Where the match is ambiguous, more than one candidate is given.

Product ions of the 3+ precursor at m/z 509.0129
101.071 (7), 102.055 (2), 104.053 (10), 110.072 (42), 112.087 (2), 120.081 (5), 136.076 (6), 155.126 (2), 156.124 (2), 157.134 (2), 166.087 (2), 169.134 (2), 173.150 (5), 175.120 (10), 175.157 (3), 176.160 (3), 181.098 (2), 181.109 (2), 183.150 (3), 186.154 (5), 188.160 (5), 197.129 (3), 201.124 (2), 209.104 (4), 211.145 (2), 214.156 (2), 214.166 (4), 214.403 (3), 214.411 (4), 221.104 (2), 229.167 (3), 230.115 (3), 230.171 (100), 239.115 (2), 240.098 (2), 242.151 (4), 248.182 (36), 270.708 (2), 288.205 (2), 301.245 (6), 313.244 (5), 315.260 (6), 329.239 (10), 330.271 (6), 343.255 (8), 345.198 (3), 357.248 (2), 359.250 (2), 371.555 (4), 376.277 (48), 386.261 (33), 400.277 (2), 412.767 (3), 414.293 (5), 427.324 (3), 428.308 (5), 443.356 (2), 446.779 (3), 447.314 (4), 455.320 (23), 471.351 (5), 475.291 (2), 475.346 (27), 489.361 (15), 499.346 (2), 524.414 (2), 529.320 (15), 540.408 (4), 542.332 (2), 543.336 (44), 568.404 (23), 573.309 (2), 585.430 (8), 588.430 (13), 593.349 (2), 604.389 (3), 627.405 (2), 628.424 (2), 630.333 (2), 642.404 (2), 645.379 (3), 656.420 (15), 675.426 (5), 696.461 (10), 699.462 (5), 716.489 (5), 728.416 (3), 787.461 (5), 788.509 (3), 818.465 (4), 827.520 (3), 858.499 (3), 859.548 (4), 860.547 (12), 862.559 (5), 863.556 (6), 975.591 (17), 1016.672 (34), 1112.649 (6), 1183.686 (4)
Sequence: IPK[+229.1629]IQQLVK[+229.1629]
Confidence in the match: 99%
Modified residues: a TMT 6/10/11-plex tag on K3 and a TMT 6/10/11-plex tag on K9 | Elemental formula: C66[13C]8H131N15[15N]2O16 | Share of listed intensity explained: 30% | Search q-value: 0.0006 | Species: Homo sapiens
Assignments:
101.071	imm(Q)
183.150	a2+
211.145	b2+
230.171	intact tag
359.250	y1-NH3+
376.277	y1+
475.346	y2+
540.408	a3+
568.404	b3+
588.430	y3+
699.462	y4-NH3+
716.489	y4+
827.520	y5-NH3+

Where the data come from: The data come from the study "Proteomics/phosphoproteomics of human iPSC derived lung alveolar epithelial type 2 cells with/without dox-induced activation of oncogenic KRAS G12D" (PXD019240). The specimen is from Homo sapiens. Sample conditions: strain: iPSC line with NKX2-1 GFP and SFTPC tdTomato reporters; material: iPSC-derived alveolar epithelial type 2 cells; genotype: doxycycline-inducible KRAS G12D in AAVS1; extract: whole proteome; tmt mix: doxycycline vs vehicle. Proteins were proteolysed with trypsin. Data acquired on Q Exactive HF-X. Fragments with a clear isotope pattern were recalculated as singly charged ions.